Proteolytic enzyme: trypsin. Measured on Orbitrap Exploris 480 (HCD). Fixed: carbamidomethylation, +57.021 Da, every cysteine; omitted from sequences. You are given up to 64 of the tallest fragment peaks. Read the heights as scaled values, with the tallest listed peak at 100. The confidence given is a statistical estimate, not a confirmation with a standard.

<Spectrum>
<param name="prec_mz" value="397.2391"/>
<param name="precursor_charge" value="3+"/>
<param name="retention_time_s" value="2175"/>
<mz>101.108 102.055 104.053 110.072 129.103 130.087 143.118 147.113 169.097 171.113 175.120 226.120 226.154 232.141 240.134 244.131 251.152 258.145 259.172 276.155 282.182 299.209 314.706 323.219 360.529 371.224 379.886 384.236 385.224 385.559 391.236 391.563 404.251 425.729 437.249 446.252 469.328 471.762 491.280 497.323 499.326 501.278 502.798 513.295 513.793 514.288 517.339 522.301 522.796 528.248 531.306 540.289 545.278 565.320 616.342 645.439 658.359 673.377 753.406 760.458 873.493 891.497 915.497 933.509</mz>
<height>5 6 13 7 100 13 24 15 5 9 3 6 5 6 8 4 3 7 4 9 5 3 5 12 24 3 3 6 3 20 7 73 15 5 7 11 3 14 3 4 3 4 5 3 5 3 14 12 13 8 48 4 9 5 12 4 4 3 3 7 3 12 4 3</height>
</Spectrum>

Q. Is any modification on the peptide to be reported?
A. No.

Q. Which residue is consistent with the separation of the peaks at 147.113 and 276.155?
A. The residue matching the gap of 129.042 is glutamate (E), residue mass 129.043.

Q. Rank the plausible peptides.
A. KGIMDKIKEK (confidence 99%)

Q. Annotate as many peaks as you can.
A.
147.113 y1
276.155 y2
404.251 y3
517.339 y4
259.172 y4 2+
645.439 y5
323.219 y5 2+
760.458 y6
891.497 y7
446.252 y7 2+
502.798 y8 2+
531.306 y9 2+
299.209 b3
545.278 b5
673.377 b6
522.301 b9 2+
129.103 y1-H2O
130.087 y1-NH3
258.145 y2-H2O
499.326 y4-H2O
314.706 y5-NH3 2+
873.493 y7-H2O
437.249 y7-H2O 2+
522.796 y9-NH3 2+
169.097 b2-NH3
282.182 b3-NH3
528.248 b5-NH3
385.224 b7-NH3 2+
513.295 b9-H2O 2+
513.793 b9-NH3 2+
101.108 a1
391.236 p-H2O 3+
391.563 p-NH3 3+
143.118 int(GI-CO)
171.113 int(GI)
244.131 int(DK)
102.055 imm(E)
104.053 imm(M)
Looks chimeric with: RGVAIKDPSTPHGVR/4 at m/z 398.23, with y1 175.120, b4 384.236, b5 497.323, y5 565.320, y7 753.406